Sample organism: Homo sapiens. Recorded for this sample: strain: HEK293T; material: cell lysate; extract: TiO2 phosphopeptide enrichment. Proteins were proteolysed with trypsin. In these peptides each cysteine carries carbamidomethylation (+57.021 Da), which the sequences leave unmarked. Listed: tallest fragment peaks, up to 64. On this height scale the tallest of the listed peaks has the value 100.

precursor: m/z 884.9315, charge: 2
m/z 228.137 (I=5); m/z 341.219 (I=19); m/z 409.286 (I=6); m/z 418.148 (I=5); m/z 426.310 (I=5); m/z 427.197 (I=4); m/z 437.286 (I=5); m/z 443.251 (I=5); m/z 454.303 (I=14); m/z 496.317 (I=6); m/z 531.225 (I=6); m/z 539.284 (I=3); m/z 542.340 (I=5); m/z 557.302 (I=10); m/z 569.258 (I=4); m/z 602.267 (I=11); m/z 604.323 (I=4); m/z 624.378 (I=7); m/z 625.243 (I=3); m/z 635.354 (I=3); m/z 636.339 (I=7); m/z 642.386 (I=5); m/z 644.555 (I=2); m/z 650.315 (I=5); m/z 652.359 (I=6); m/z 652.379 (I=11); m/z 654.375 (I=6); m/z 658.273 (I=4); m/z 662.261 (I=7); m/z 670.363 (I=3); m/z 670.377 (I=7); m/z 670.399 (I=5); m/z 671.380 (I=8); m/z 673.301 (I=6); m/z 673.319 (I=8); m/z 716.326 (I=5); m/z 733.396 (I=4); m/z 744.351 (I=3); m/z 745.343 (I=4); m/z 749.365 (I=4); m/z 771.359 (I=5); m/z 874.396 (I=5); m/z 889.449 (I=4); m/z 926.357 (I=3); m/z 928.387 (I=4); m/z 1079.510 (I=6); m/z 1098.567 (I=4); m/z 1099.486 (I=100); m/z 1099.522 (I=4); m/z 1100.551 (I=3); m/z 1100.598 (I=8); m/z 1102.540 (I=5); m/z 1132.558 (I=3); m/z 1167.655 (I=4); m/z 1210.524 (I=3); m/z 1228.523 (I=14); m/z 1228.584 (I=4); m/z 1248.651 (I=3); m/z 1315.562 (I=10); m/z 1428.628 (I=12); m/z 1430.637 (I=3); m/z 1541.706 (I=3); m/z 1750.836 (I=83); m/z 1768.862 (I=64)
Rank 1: QVLLSEPEEAAALY(ph)R 99%
Modified residues: phosphorylation on Y14
Elemental formula: C75H122N19O28P
Calculated monoisotopic mass: 1767.8444 Da
Matched intensity: 43%
Bonds covered: 10 of 14
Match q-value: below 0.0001
From protein: Acylamino-acid-releasing enzyme (APEH, P13798)
Protein positions: 4-18
Protein's organism: Homo sapiens
Measured neutral mass: 1767.848 Da
Stretches of unproven order: Q1-V2, P7-E9, Y14-R15
Ion assignments: b2 228.137 | b3 341.219 | y2 418.148 | a4 426.310 | internal LLSE 443.251 | b4 454.303 | y3 531.225 | internal PEEAAA 569.258 | y4 602.267 | a6 642.386 | b6-H2O 652.359 | y11^2 658.273 | b6 670.377 | y5 673.301 | y6 744.351 | y13^2 771.359 | b10-NH3 1079.510 | y9 1099.486 | y10-H2O 1210.524 | y10 1228.523 | y11 1315.562 | y12 1428.628 | y13 1541.706